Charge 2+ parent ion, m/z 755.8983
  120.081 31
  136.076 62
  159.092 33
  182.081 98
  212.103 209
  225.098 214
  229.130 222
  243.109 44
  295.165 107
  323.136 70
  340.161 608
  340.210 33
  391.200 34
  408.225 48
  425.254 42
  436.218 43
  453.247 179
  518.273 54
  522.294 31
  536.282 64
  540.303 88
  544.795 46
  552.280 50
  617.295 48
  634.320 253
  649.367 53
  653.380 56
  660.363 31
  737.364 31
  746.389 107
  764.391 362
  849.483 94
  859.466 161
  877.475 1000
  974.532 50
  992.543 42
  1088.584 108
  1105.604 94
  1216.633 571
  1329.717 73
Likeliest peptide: SHPTILDIPNQLY
Probability: 98%
Also possible: -
Modified residues: none; Elemental formula: C69H107N17O21; Precursor mass error: -0.5 ppm; Share of listed intensity explained: 82%; Protein match: Helicase MOV-10 (MOV10, Q9HCE1); Protein positions: 734-746; Measured neutral mass: 1509.782 Da; Order not shown by the fragments: S1-H2, P3-I5
Peak labels: y1 = 182.081, y2 = 295.165, y5 = 634.320, b2 = 225.098, b5 = 536.282, b6 = 649.367, b7 = 764.391, b8 = 877.475, b9 = 974.532, b10²⁺ = 544.795, b11 = 1216.633, b12 = 1329.717, y5-NH3 = 617.295, b5-H2O = 518.273, b7-H2O = 746.389, b8-H2O = 859.466, a8 = 849.483, internal PN = 212.103, internal NQ = 243.109, internal PNQ = 340.161, internal IPNQ = 453.247, internal PTILD = 540.303, imm(Y) = 136.076

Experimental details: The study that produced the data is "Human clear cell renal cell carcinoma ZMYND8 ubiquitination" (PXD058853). The sample material stems from Homo sapiens. Protease used: trypsin. The instrument in this experiment was LTQ Orbitrap Elite. These are deconvoluted peaks, so an ion of higher charge, the precursor included, can appear at its 1+ m/z.